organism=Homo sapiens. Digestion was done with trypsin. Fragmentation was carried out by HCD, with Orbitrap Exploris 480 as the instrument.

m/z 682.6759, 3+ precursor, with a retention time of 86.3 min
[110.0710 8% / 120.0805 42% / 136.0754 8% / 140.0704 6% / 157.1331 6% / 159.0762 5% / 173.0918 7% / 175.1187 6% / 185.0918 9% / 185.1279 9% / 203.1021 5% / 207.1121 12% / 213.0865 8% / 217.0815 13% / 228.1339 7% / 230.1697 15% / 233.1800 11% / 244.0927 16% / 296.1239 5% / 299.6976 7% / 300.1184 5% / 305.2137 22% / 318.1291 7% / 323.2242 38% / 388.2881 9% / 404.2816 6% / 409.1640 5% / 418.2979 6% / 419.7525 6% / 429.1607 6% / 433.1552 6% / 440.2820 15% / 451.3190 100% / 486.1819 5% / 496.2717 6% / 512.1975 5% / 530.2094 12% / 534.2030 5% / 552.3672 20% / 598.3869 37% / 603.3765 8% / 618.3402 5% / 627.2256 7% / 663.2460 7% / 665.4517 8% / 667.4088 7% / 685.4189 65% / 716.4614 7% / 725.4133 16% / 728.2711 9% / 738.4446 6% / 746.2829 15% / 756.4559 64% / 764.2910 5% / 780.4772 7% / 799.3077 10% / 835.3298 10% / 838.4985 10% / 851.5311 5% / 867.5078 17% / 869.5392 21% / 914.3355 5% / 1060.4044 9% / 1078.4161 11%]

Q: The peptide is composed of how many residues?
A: 16 amino acid residues.

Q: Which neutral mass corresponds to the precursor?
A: Taking the proton mass 1.00728 off the m/z and then multiplying by 3 gives 2045.006 Da.

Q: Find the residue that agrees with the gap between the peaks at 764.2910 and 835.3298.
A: Gap 71.0388: alanine (A), residue mass 71.0371.

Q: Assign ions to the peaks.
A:
  120.0805 F immonium
  157.1331 IA-CO internal
  159.0762 AS internal
  173.0918 TA internal
  185.1279 IA internal
  203.1021 a2
  213.0865 b2-H2O
  217.0815 TD internal
  228.1339 QV internal
  244.0927 DQ internal
  299.6976 y2++
  300.1184 TTD-H2O internal
  305.2137 tag ion
  318.1291 TTD internal
  429.1607 b4-H2O
  433.1552 TDTD internal
  451.3190 y1
  530.2094 b5-H2O
  598.3869 y2
  663.2460 b6
  667.4088 y3-H2O
  685.4189 y3
  738.4446 y4-H2O
  746.2829 b7-H2O
  756.4559 y4
  764.2910 b7
  835.3298 b8
  851.5311 y5-H2O
  869.5392 y5
  1060.4044 b10-H2O
  1078.4161 b10

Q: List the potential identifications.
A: ETTDTDTADQVIASFK[TMTpro]
Confidence: high
Close rivals: -

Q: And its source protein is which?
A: Alpha-actinin-4 (ACTN4, O43707), residues 838 to 853.

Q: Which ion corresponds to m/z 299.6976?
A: Identity of m/z 299.6976: y2++ - the last 2 residues (FK), charge 2+.